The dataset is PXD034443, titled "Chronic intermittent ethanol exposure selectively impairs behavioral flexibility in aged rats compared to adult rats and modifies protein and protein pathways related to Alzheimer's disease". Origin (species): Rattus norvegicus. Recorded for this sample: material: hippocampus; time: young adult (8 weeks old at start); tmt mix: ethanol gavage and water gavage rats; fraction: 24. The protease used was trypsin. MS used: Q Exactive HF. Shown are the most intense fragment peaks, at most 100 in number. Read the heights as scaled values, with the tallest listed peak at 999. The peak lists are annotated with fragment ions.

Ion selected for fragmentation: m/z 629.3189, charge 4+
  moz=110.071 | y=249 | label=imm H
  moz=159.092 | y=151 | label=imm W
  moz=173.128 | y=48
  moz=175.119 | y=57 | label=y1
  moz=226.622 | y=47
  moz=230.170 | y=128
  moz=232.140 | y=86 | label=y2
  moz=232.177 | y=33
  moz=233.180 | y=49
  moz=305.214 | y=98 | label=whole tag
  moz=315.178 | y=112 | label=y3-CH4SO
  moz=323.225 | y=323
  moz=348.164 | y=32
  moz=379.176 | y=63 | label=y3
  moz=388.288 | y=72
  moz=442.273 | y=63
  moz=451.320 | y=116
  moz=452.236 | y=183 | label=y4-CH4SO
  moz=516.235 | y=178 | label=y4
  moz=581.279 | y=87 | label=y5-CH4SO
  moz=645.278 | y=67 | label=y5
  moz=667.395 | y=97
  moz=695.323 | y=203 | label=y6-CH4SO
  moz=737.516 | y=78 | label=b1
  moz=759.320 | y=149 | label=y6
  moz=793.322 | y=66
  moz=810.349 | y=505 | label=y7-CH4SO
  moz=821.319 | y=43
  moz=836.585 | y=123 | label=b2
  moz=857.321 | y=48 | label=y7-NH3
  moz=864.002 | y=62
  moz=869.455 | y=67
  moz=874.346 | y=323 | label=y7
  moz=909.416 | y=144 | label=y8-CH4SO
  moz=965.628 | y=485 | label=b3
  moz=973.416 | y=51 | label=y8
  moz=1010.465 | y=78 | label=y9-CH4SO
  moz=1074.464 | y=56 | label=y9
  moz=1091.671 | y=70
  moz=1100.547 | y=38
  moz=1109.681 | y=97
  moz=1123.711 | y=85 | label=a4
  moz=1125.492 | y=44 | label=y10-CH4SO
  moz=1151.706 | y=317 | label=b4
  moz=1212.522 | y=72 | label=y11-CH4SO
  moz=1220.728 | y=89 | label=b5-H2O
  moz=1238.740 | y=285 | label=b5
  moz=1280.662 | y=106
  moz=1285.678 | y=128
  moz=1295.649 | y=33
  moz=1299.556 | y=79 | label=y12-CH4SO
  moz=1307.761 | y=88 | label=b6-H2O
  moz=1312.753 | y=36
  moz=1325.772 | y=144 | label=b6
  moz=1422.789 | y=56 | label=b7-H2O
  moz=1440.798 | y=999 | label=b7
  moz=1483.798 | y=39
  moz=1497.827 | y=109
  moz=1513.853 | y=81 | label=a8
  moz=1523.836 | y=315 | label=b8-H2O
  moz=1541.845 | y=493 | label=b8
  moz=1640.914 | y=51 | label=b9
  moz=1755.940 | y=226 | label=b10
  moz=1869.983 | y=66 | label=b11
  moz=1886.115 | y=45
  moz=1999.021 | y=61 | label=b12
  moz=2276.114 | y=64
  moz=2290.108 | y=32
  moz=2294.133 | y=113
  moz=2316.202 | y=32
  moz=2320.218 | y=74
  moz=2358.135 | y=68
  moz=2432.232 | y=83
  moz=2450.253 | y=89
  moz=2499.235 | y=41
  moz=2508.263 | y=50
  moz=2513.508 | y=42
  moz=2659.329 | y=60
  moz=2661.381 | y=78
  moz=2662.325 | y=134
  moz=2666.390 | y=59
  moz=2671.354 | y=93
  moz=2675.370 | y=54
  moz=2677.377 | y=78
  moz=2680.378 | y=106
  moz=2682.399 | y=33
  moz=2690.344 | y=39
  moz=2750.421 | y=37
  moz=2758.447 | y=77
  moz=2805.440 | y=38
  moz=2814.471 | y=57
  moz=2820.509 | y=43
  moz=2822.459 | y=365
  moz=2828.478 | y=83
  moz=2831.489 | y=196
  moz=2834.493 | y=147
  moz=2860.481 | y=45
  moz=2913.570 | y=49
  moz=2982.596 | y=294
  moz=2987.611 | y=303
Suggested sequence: [TMTpro]-K[TMTpro]VEWSSDTVDNEHM[Oxidation]GR (99%)
Chemical formula: C94[13C]14H170N26[15N]4O36S
Calculated mass: 2513.2466 Da
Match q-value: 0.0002
Species: Rattus norvegicus